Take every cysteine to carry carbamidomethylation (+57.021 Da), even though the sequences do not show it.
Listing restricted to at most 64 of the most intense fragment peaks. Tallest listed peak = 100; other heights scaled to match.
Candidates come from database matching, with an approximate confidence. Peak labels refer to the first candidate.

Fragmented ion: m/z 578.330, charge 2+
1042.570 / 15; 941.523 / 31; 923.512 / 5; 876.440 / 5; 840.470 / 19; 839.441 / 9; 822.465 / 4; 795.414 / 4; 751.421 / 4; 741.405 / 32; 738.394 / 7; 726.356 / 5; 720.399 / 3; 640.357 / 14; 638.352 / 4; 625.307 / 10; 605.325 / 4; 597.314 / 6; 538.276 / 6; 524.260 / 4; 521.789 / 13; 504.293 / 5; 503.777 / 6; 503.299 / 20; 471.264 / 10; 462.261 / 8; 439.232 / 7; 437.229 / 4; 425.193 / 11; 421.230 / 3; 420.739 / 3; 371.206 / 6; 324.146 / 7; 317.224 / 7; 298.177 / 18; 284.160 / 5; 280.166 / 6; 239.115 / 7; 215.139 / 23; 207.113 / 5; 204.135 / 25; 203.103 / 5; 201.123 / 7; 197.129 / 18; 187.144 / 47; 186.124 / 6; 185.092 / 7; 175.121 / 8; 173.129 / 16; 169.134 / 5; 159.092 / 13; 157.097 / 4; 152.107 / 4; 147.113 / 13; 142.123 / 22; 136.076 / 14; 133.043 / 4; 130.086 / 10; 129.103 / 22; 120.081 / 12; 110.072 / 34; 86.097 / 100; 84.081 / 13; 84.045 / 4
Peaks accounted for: 147.113: y1 | 204.135: y2 | 503.299: y4 | 640.357: y5 | 741.405: y6 | 371.206: y6²⁺ | 840.470: y7 | 420.739: y7²⁺ | 941.523: y8 | 471.264: y8²⁺ | 1042.570: y9 | 521.789: y9²⁺ | 215.139: b2 | 839.441: b7 | 129.103: y1-H2O | 130.086: y1-NH3 | 186.124: y2-H2O | 822.465: y7-H2O | 923.512: y8-H2O | 462.261: y8-H2O²⁺ | 197.129: b2-H2O | 298.177: b3-H2O | 187.144: a2 | 173.129: int(TV-CO) | 185.092: int(TT-H2O) | 201.123: int(TV) | 203.103: int(TT) | 239.115: int(TH) | 324.146: int(HW) | 425.193: int(THW) | 437.229: int(HWL) | 439.232: int(TVTH) | 524.260: int(VTHW) | 538.276: int(THWL) | 84.081: imm. K-NH3 | 86.097: imm. L/I | 110.072: imm. H | 159.092: imm. W
Candidate sequences:
1. ITTVTHWLGK | 0.99
Mods: none; Calculated monoisotopic mass: 1154.6448 Da; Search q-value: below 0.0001; Neutral mass: 1154.645 Da

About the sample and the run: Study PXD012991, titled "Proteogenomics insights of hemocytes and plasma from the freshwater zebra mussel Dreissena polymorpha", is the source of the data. Taxonomy: Dreissena polymorpha. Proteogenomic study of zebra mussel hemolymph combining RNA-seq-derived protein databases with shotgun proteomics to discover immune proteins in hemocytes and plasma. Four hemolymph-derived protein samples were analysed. The enzyme used for digestion was trypsin. Measured on Q Exactive.